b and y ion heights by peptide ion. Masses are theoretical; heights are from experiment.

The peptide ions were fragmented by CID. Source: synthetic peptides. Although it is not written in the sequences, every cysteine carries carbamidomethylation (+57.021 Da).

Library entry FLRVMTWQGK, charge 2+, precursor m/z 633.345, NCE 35
<pre>
204.134:17.7% <y2>;
261.160:6.0% <b2>;
310.164:6.7% <y5++>;
324.189:3.2% <b5++>;
332.193:10.8% <y3>;
417.261:12.0% <b3>;
425.218:3.6% <y7++>;
467.752:20.2% <b7++>;
503.269:32.5% <y8++>;
516.329:16.0% <b4>;
518.272:24.3% <y4>;
531.781:9.2% <b8++>;
559.811:31.0% <y9++>;
560.292:25.3% <b9++>;
619.320:66.2% <y5>;
647.370:39.9% <b5>;
748.417:40.0% <b6>;
750.360:26.4% <y6>;
849.429:24.3% <y7>;
934.497:67.5% <b7>;
1005.530:19.1% <y8>;
1062.555:100.0% <b8>;
1118.614:13.7% <y9>;
1119.577:65.9% <b9>
</pre>

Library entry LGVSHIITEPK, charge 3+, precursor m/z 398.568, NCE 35
<pre>
147.113:0.9% <y1>;
171.113:9.6% <b2>;
187.108:0.1% <y3++>;
237.632:0.1% <y4++>;
244.166:25.6% <y2>;
247.640:1.6% <b5++>;
270.181:1.5% <b3>;
294.174:0.4% <y5++>;
304.182:2.8% <b6++>;
350.716:3.9% <y6++>;
357.213:0.2% <b4>;
360.724:1.6% <b7++>;
373.208:0.7% <y3>;
411.248:1.0% <b8++>;
419.245:4.9% <y7++>;
462.761:23.5% <y8++>;
474.256:8.6% <y4>;
475.769:7.5% <b9++>;
494.272:6.8% <b5>;
512.295:73.5% <y9++>;
524.295:0.2% <b10++>;
540.806:100.0% <y10++>;
587.340:10.5% <y5>;
607.356:2.5% <b6>;
700.424:2.5% <y6>;
720.440:2.8% <b7>;
821.488:1.0% <b8>;
837.483:4.5% <y7>;
924.515:0.3% <y8>;
950.531:0.2% <b9>
</pre>

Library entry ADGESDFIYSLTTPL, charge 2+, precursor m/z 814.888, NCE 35
<pre>
229.155:8.9% <y2>;
244.093:1.5% <b3>;
330.202:16.3% <y3>;
373.135:3.6% <b4>;
431.250:8.1% <y4>;
460.167:2.1% <b5>;
544.334:11.8% <y5>;
575.194:9.7% <b6>;
631.366:48.6% <y6>;
722.263:20.6% <b7>;
794.429:86.6% <y7>;
835.347:73.4% <b8>;
907.513:18.5% <y8>;
998.410:61.0% <b9>;
1054.582:11.4% <y9>;
1085.442:17.4% <b10>;
1169.609:2.3% <y10>;
1198.526:21.7% <b11>;
1256.641:4.9% <y11>;
1299.574:34.3% <b12>;
1385.683:1.9% <y12>;
1400.622:100.0% <b13>;
1442.705:0.1% <y13>;
1497.674:0.8% <b14>
</pre>

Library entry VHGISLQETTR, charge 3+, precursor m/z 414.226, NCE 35
<pre>
175.119:4.3% <y1>;
189.111:0.4% <y3++>;
204.124:0.1% <b4++>;
237.135:2.5% <b2>;
253.632:4.7% <y4++>;
276.167:7.4% <y2>;
294.156:1.2% <b3>;
304.182:22.1% <b6++>;
317.661:29.9% <y5++>;
368.211:100.0% <b7++>;
374.203:3.5% <y6++>;
377.214:33.7% <y3>;
407.240:4.8% <b4>;
417.719:0.1% <y7++>;
432.732:29.3% <b8++>;
474.261:3.0% <y8++>;
483.256:8.2% <b9++>;
494.272:9.8% <b5>;
502.772:1.3% <y9++>;
506.257:86.3% <y4>;
533.780:0.5% <b10++>;
571.302:0.5% <y10++>;
607.356:34.1% <b6>;
634.315:11.8% <y5>;
735.415:6.7% <b7>;
747.400:0.1% <y6>;
834.432:0.1% <y7>;
864.457:0.4% <b8>
</pre>

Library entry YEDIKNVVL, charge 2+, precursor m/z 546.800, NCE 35
<pre>
231.170:14.7% <y2>;
286.692:0.1% <y5++>;
293.113:29.4% <b2>;
330.239:0.4% <y3>;
343.234:0.7% <y6++>;
382.185:0.4% <b6++>;
400.747:0.5% <y7++>;
465.269:0.2% <y8++>;
481.253:89.1% <b8++>;
521.224:29.8% <b4>;
572.377:17.8% <y5>;
649.319:5.2% <b5>;
685.461:8.0% <y6>;
763.362:3.5% <b6>;
800.488:61.3% <y7>;
862.430:100.0% <b7>;
929.530:2.7% <y8>;
961.499:75.3% <b8>
</pre>

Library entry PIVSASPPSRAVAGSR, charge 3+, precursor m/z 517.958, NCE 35
<pre>
160.090:0.1% <y3++>;
175.119:0.1% <y1>;
211.144:8.3% <b2>;
245.143:0.1% <y5++>;
262.151:0.1% <y2>;
310.213:3.8% <b3>;
319.172:0.3% <y3>;
358.712:0.1% <y7++>;
390.210:0.6% <y4>;
397.245:1.5% <b4>;
402.228:0.3% <y8++>;
468.282:1.6% <b5>;
489.278:0.7% <y5>;
496.780:0.7% <b10++>;
499.281:9.7% <y10++>;
532.298:0.5% <b11++>;
542.797:14.2% <y11++>;
555.314:1.3% <b6>;
560.315:0.2% <y6>;
578.315:8.2% <y12++>;
581.833:0.3% <b12++>;
621.831:36.5% <y13++>;
645.862:0.1% <b14++>;
652.366:0.3% <b7>;
671.365:100.0% <y14++>;
689.378:0.2% <b15++>;
716.416:0.1% <y7>;
727.907:6.8% <y15++>;
749.419:0.1% <b8>;
836.451:0.1% <b9>
</pre>

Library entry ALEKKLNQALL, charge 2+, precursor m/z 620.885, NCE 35
<pre>
185.128:9.0% <b2>;
245.186:6.3% <y2>;
314.171:19.6% <b3>;
316.223:1.6% <y3>;
342.226:1.1% <b6++>;
399.248:6.9% <b7++>;
400.255:0.4% <y7++>;
442.266:5.2% <b4>;
444.282:4.1% <y4>;
463.277:20.6% <b8++>;
464.303:13.3% <y8++>;
528.824:24.3% <y9++>;
555.338:100.0% <b10++>;
558.325:5.5% <y5>;
570.361:11.5% <b5>;
585.366:6.3% <y10++>;
671.409:2.5% <y6>;
683.445:35.4% <b6>;
797.488:23.7% <b7>;
799.504:18.5% <y7>;
925.547:57.6% <b8>;
927.599:18.1% <y8>;
996.584:13.2% <b9>;
1056.641:10.7% <y9>;
1109.668:1.3% <b10>;
1169.725:0.1% <y10>
</pre>

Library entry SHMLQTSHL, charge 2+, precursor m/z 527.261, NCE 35
<pre>
225.098:55.1% <b2>;
229.124:1.0% <y4++>;
235.115:2.2% <b4++>;
269.161:9.6% <y2>;
293.153:0.1% <y5++>;
299.144:0.2% <b5++>;
356.139:36.6% <b3>;
356.193:36.6% <y3>;
393.184:0.8% <b7++>;
415.215:1.1% <y7++>;
457.241:12.0% <y4>;
461.714:100.0% <b8++>;
469.223:17.5% <b4>;
483.745:17.6% <y8++>;
585.299:10.8% <y5>;
597.281:10.5% <b5>;
698.329:47.8% <b6>;
698.383:47.8% <y6>;
785.361:7.2% <b7>;
829.424:73.5% <y7>;
922.420:3.9% <b8>;
966.483:0.1% <y8>
</pre>

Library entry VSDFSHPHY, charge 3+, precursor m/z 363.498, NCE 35
<pre>
160.074:0.2% <y2++>;
182.081:2.4% <y1>;
187.108:3.7% <b2>;
208.600:0.1% <y3++>;
277.130:0.4% <y4++>;
302.135:0.3% <b3>;
319.140:1.1% <y2>;
320.646:0.8% <y5++>;
337.151:1.3% <b6++>;
385.677:0.2% <b7++>;
394.180:3.6% <y6++>;
416.193:2.8% <y3>;
449.203:0.1% <b4>;
451.693:23.1% <y7++>;
454.206:2.9% <b8++>;
495.209:100.0% <y8++>;
536.235:0.1% <b5>;
553.252:0.5% <y4>;
640.284:1.0% <y5>;
673.294:0.1% <b6>;
770.347:0.1% <b7>;
787.352:0.4% <y6>;
902.379:0.1% <y7>
</pre>

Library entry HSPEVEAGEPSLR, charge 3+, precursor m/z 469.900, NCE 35
<pre>
144.605:0.2% <y2++>;
161.579:0.2% <b3++>;
175.119:11.3% <y1>;
188.121:1.6% <y3++>;
225.098:1.4% <b2>;
226.100:2.1% <b4++>;
236.648:37.9% <y4++>;
275.635:4.4% <b5++>;
288.203:4.5% <y2>;
301.169:2.6% <y5++>;
322.151:1.4% <b3>;
329.680:5.0% <y6++>;
340.156:25.7% <b6++>;
365.198:31.0% <y7++>;
375.674:100.0% <b7++>;
404.185:63.4% <b8++>;
429.719:5.4% <y8++>;
451.194:19.3% <b4>;
468.707:0.1% <b9++>;
472.288:0.6% <y4>;
517.233:2.7% <b10++>;
550.262:24.0% <b5>;
592.301:0.7% <y11++>;
601.330:19.6% <y5>;
617.291:2.1% <b12++>;
658.352:63.9% <y6>;
679.305:60.0% <b6>;
729.389:17.4% <y7>;
750.342:34.1% <b7>;
807.363:15.0% <b8>;
858.432:1.1% <y8>;
936.406:14.8% <b9>
</pre>

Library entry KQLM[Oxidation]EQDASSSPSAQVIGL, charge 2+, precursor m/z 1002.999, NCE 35
<pre>
302.207:0.6% <y3>;
370.245:2.0% <b3>;
401.276:3.2% <y4>;
517.280:3.3% <b4>;
524.242:0.1% <b9++>;
529.334:5.8% <y5>;
567.758:0.4% <b10++>;
600.372:1.7% <y6>;
611.274:1.4% <b11++>;
646.323:5.2% <b5>;
687.404:1.6% <y7>;
703.317:2.0% <b13++>;
738.835:1.7% <b14++>;
774.381:11.0% <b6>;
784.456:57.9% <y8>;
802.865:22.0% <b15++>;
852.399:99.4% <b16++>;
871.488:26.3% <y9>;
889.408:17.0% <b7>;
908.941:100.0% <b17++>;
937.452:39.7% <b18++>;
958.520:13.5% <y10>;
960.445:35.1% <b8>;
1045.552:14.7% <y11>;
1047.478:19.9% <b9>;
1116.589:12.2% <y12>;
1134.510:29.0% <b10>;
1221.542:72.0% <b11>;
1231.616:6.2% <y13>;
1318.594:1.7% <b12>;
1359.675:1.8% <y14>;
1405.626:6.0% <b13>;
1476.663:13.6% <b14>;
1488.718:2.2% <y15>;
1604.722:9.6% <b15>;
1635.753:1.4% <y16>;
1703.791:3.2% <b16>;
1748.837:1.8% <y17>;
1816.875:0.1% <b17>;
1876.896:0.2% <y18>
</pre>

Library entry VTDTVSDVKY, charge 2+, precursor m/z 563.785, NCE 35
<pre>
182.081:19.8% <y1>;
201.123:22.5% <b2>;
310.176:54.2% <y2>;
316.150:6.6% <b3>;
409.245:30.2% <y3>;
417.198:20.2% <b4>;
473.248:10.8% <b9++>;
514.251:6.1% <y9++>;
516.266:48.7% <b5>;
524.271:17.0% <y4>;
603.298:5.9% <b6>;
611.304:100.0% <y5>;
710.372:26.1% <y6>;
718.325:18.3% <b7>;
811.420:20.8% <y7>;
817.394:63.8% <b8>;
926.447:92.0% <y8>;
945.489:43.9% <b9>;
1027.494:12.8% <y9>
</pre>

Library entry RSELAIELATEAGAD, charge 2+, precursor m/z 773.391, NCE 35
<pre>
244.140:0.4% <b2>;
262.103:2.6% <y3>;
333.140:10.2% <y4>;
373.183:2.9% <b3>;
400.219:0.6% <b7++>;
456.761:3.0% <b8++>;
462.183:5.9% <y5>;
486.267:6.9% <b4>;
492.280:3.8% <b9++>;
542.803:5.6% <b10++>;
557.304:10.4% <b5>;
563.231:22.8% <y6>;
607.325:13.3% <b11++>;
634.268:25.0% <y7>;
642.843:29.5% <b12++>;
670.388:44.6% <b6>;
671.354:100.0% <b13++>;
706.873:60.0% <b14++>;
747.352:17.7% <y8>;
799.431:23.2% <b7>;
876.395:26.7% <y9>;
912.515:40.0% <b8>;
983.552:43.8% <b9>;
989.479:6.1% <y10>;
1060.516:2.7% <y11>;
1084.600:22.3% <b10>;
1173.600:1.0% <y12>;
1213.642:29.4% <b11>;
1284.679:15.2% <b12>;
1302.642:0.8% <y13>;
1341.701:4.0% <b13>;
1389.674:0.1% <y14>;
1412.738:0.2% <b14>
</pre>

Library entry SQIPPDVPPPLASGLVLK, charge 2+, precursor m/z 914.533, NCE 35
<pre>
329.182:0.8% <b3>;
359.265:0.2% <y3>;
426.235:0.7% <b4>;
449.292:0.1% <y9++>;
472.349:0.1% <y4>;
497.818:0.1% <y10++>;
523.287:0.7% <b5>;
529.371:0.3% <y5>;
546.345:0.3% <y11++>;
595.879:0.2% <y12++>;
616.403:0.9% <y6>;
638.314:0.9% <b6>;
653.392:0.1% <y13++>;
687.440:0.4% <y7>;
737.383:30.6% <b7>;
750.445:100.0% <y15++>;
800.524:0.2% <y8>;
806.987:20.2% <y16++>;
834.436:1.0% <b8>;
897.577:1.3% <y9>;
931.488:0.1% <b9>;
994.630:1.4% <y10>;
1028.541:0.1% <b10>;
1091.682:39.3% <y11>;
1141.625:0.3% <b11>;
1190.751:3.6% <y12>;
1212.662:0.6% <b12>;
1299.694:0.4% <b13>;
1305.778:0.4% <y13>;
1356.716:0.1% <b14>;
1402.830:3.6% <y14>;
1469.800:0.1% <b15>;
1499.883:5.9% <y15>;
1568.868:0.5% <b16>;
1612.967:0.1% <y16>;
1681.952:0.5% <b17>
</pre>